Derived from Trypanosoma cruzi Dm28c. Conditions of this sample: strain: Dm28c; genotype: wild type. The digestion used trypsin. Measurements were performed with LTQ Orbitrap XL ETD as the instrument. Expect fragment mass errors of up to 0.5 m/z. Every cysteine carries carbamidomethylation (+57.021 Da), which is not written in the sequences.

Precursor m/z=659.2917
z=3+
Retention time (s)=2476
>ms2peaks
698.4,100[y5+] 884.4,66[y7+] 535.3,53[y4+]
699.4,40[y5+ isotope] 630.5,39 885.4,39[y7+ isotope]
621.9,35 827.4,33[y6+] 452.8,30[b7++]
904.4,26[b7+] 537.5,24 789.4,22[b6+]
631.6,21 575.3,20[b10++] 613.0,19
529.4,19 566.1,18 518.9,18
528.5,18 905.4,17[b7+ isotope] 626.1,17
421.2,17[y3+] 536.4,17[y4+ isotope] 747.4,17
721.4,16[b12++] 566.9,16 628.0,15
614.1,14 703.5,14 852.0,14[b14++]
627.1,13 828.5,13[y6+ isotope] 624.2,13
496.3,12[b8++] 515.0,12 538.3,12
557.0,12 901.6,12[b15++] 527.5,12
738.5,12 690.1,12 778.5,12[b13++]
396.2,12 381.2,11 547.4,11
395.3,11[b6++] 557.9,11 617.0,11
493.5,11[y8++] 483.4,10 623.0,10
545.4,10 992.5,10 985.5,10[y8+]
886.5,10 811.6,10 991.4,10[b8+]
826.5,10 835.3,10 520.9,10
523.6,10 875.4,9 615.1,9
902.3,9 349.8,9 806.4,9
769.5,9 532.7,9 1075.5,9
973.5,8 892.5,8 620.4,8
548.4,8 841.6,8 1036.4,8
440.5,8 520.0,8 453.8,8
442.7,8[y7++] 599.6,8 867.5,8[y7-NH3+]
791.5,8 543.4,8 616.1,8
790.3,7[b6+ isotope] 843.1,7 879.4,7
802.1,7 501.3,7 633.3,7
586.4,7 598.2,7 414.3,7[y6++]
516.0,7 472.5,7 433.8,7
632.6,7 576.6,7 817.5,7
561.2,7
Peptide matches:
* CQTHYVDSTGEYNFVR	99%
Formula: C85H122N24O29S | Calculated mass: 1974.8530 Da | Mass error: +0.1 ppm | Share of listed intensity explained: 43% | Bonds covered: 10 of 15 | Order not shown by the fragments: C1-V6